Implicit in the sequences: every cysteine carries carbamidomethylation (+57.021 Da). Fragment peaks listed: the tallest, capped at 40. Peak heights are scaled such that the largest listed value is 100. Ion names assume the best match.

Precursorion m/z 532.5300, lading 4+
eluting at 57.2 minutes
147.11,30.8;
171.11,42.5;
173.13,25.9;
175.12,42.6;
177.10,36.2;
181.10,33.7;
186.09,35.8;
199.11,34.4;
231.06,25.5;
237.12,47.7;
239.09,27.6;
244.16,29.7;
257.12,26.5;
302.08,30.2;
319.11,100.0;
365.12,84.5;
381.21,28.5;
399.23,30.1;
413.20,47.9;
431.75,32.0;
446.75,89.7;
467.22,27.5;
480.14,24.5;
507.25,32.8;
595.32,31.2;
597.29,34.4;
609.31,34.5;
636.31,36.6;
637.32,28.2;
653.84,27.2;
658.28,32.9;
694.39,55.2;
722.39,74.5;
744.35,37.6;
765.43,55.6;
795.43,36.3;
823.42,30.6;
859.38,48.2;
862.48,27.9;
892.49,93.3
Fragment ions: 175.12 -> y1, 467.22 -> y3, 595.32 -> y4, 694.39 -> y5, 795.43 -> y6, 892.49 -> y7, 446.75 -> y7++, 399.23 -> b3, 722.39 -> b6, 823.42 -> b7, 609.31 -> b11-H2O++
Proposed peptides:
  LERPPETPTVDPTVKYER [confident]
Monoisotopic mass: 2126.1008 Da; Error: -4.6 ppm; Matched intensity: 33%; Bonds covered: 9 of 17; Protein: Chromodomain-helicase-DNA-binding protein 4 (CHD4, Q14839); Position in protein: 697-714; Protein's organism: Homo sapiens; Neutral mass: 2126.091 Da

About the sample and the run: Taxon: Homo sapiens. Conditions of this sample: material: cultured cells; fraction: HILIC fraction 13. Proteins were cut into peptides with trypsin. The technique used to fragment the peptides was HCD.